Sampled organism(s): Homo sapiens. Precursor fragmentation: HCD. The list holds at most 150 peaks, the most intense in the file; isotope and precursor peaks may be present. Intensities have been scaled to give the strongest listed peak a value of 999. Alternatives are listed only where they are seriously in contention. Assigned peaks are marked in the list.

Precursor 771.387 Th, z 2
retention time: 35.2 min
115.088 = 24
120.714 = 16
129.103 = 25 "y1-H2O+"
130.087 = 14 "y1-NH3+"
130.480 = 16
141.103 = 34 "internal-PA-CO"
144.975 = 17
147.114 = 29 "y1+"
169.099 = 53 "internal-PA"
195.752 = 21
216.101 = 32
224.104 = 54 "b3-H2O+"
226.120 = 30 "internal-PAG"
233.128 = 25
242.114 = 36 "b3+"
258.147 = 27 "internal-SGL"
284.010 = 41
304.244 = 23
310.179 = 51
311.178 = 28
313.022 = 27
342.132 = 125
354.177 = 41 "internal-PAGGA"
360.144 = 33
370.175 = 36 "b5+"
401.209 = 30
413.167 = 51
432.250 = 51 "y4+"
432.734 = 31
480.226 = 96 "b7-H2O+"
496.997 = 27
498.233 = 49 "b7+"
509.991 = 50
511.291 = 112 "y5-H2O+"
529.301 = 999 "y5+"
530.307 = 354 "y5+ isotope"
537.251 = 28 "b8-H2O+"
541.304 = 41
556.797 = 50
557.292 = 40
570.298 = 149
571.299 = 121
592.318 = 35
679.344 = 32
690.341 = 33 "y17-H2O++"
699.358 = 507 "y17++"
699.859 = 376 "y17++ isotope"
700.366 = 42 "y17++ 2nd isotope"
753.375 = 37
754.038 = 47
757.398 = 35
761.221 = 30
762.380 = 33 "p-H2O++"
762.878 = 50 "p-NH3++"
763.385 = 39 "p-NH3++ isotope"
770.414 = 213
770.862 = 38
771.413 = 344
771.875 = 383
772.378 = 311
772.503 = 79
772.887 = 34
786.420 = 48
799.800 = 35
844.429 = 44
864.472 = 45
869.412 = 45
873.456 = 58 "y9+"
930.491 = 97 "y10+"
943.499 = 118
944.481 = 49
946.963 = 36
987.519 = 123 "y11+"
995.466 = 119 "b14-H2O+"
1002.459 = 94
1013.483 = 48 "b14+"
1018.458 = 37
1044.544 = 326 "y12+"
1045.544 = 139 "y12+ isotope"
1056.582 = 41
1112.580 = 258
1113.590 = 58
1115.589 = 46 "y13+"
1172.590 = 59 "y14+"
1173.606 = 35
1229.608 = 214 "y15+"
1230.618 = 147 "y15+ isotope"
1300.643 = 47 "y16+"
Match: GSPAGGAGGGSSGLPPSTK
Est. probability: 99%
Mods: none; Chemical formula: C63H104N20O25; Calculated mass: 1540.7481 Da; Matched intensity: 56%; Cleavages seen: 12 of 18; Residues the ladder does not order: G1-S2, S11-L14, P16-T18